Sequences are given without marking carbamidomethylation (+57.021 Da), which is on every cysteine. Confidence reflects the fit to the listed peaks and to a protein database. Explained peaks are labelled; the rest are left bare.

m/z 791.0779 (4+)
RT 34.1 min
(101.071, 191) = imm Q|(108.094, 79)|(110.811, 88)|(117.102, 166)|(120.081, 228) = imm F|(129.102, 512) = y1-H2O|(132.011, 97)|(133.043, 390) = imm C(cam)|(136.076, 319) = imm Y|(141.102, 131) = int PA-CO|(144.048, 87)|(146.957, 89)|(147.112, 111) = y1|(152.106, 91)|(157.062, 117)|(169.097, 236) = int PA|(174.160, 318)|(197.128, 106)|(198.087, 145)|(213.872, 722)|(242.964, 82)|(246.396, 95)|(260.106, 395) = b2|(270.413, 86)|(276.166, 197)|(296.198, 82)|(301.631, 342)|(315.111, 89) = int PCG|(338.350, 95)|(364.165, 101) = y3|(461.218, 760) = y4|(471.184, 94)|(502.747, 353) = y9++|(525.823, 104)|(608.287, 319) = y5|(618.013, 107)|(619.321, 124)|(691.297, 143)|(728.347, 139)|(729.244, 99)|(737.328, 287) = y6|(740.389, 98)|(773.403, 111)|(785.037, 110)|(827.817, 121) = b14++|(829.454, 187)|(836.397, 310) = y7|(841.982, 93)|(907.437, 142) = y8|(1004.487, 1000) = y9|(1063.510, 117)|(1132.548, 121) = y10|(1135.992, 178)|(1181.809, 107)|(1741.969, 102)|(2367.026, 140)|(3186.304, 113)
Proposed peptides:
- VCSCATGYM[+15.9949]LHDDQNTCQPAVEFPCGK [0.90]
Modifications: oxidation on M9
Monoisotopic mass: 3160.2817 Da
Bond coverage: 11 of 26
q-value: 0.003
Observed mass: 3160.282 Da

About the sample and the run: The sample under study is from Xenopus laevis. Experimental condition: material: calvaria bone (frontoparietal); time: stage NF60 (metamorphic tadpole). Digestion of the proteins employed trypsin. Note that the data were acquired on Q Exactive HF-X with HCD fragmentation.